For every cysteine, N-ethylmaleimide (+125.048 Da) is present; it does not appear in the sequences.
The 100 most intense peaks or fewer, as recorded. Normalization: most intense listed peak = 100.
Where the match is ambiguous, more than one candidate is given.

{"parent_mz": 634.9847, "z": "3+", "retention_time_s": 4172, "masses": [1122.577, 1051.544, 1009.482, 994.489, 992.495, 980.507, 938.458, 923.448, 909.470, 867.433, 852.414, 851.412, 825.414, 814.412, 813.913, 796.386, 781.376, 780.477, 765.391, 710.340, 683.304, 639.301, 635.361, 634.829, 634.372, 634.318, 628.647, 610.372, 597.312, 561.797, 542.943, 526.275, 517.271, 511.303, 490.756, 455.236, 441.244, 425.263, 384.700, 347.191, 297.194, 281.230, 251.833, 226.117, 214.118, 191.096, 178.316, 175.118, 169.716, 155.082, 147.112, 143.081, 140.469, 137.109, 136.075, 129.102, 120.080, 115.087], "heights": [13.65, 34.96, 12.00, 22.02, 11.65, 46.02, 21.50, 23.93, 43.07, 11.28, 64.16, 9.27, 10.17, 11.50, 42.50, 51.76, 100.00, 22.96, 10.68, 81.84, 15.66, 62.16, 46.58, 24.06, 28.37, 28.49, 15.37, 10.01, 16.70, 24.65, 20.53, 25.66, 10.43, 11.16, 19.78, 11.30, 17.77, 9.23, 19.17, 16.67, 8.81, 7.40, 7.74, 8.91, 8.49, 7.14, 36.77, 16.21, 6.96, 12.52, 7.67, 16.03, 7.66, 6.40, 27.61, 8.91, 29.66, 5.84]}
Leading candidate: SELSHELIAAAAAYEAQ[+0.9840]K
Assignment confidence: 98%
Calculated mass: 1901.9371 Da | Intensity explained: 58% | Bond coverage: 10 of 17 | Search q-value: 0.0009 | Precursor neutral mass: 1901.932 Da
Ions assigned: 115.087 internal-AA-CO, 129.102 y1-H2O, 136.075 imm. Y, 143.081 internal-AA, 147.112 y1, 214.118 internal-AAA, 347.191 y3, 455.236 b8^2, 490.756 b9^2, 517.271 b10-H2O^2, 526.275 b10^2, 561.797 b11^2, 597.312 b12^2, 639.301 y5, 683.304 b6, 710.340 y6, 781.376 y7, 796.386 b7, 852.414 y8, 909.470 b8, 923.448 y9, 980.507 b9, 994.489 y10, 1051.544 b10, 1122.577 b11

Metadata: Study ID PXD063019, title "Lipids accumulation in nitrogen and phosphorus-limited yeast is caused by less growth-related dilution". Species listed for the study: Yarrowia lipolytica and Rhodotorula toruloides. Sample details: strain: IFO0880; material: cells; method: label-free data-dependent acquisition, Orbitrap Fusion Lumos. Peptides were produced with trypsin as the protease. MS/MS fragmentation: HCD.